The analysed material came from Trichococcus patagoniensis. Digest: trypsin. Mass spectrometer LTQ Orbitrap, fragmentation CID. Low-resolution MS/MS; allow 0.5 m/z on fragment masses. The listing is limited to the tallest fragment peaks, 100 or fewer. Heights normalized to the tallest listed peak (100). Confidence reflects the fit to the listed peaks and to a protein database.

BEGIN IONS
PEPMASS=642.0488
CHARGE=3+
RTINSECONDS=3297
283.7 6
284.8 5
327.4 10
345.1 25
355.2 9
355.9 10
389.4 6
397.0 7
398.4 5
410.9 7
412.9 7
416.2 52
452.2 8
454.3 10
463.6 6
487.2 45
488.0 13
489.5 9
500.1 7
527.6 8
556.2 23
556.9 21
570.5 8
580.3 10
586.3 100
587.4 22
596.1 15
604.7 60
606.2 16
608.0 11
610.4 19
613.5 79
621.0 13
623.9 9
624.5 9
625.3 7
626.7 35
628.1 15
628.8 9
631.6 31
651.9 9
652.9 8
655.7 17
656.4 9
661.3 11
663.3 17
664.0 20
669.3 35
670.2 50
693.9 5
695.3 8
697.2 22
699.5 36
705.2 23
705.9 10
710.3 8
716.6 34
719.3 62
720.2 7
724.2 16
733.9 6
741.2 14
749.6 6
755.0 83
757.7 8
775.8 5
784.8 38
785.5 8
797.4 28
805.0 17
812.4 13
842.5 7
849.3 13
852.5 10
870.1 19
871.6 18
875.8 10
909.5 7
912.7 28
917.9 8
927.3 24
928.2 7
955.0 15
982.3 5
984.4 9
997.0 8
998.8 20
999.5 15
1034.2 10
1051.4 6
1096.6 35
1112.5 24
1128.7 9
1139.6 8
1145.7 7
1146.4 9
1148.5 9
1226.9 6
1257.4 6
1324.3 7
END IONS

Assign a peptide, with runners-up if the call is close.
#1 NLKELAKEADILVAAIGR (confidence 0.99)

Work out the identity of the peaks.
y3+: 345.1
y4+: 416.2
y5+: 487.2
y5+ iso1: 488.0
b10++: 556.9
b5-H2O+: 580.3
y6+: 586.3
y6+ iso1: 587.4
b11++: 613.5
y12++: 628.8
y13++: 664.0
b6+: 669.3
b12++: 670.2
y7+: 699.5
b13-H2O++: 710.3
b13++: 719.3
b14++: 755.0
y15-H2O++: 775.8
y15++: 784.8
b7+: 797.4
y8+: 812.4
y16++: 849.3
b17++: 875.8
b10+: 1112.5

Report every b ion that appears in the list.
b6, b7, b10, b11, b12, b13, b14 and b17.